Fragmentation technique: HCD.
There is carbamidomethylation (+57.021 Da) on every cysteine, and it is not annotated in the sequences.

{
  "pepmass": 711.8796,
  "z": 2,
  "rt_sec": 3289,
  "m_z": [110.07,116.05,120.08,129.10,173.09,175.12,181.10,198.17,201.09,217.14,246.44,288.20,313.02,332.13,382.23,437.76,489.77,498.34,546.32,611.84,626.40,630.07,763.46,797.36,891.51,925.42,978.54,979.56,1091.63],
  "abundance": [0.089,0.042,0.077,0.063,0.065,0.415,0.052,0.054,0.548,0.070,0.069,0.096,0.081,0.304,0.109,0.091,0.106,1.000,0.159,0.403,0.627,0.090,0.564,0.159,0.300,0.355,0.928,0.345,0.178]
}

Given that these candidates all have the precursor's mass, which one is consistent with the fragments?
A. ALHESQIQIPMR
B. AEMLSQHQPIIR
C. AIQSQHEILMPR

B fits best. How many b and y ions does each candidate match? 1 for A, 16 for B and 1 for C.

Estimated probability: 99%
Annotation:
498.34: y4
978.54: y8
626.40: y5
763.46: y6
201.09: b2
175.12: y1
611.84: y10++
925.42: b8
332.13: b3
891.51: y7
1091.63: y9
797.36: b7
546.32: y9++
382.23: y6++
489.77: y8++
288.20: y2
437.76: y7-NH3++
110.07: imm. H
173.09: a2